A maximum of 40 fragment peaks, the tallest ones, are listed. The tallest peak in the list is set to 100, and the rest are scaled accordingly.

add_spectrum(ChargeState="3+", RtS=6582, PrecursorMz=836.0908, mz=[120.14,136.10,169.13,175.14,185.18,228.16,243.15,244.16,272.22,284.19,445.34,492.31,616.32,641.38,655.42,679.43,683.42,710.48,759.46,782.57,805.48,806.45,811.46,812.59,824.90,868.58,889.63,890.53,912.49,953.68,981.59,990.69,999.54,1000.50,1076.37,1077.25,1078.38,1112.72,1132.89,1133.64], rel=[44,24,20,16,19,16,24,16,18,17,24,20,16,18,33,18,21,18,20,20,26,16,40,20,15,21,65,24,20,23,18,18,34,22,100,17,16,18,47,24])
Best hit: LFDAHVVYEAQNETPLLYIDR
Probability: 0.90
Modified residues: none; Molecular formula: C115H172N28O35; Mass error: -1.4 ppm; Explained intensity: 37%; Backbone bonds with an ion: 6 of 20; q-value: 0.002; Neutral mass: 2505.251 Da
Ions assigned: 120.14 Imm-F, 136.10 Imm-Y, 175.14 y1, 243.15 b2-H2O, 272.22 y2-H2O, 445.34 y7++, 655.42 a6, 679.43 y5, 683.42 b6, 782.57 b7, 889.63 y7, 890.53 y7 M+1, 912.49 y15++, 990.69 y8

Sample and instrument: Proteins were proteolysed with trypsin. The fragmentation method was HCD, and the measurements were made on Orbitrap Fusion. Expect fragment mass errors of up to 0.5 m/z.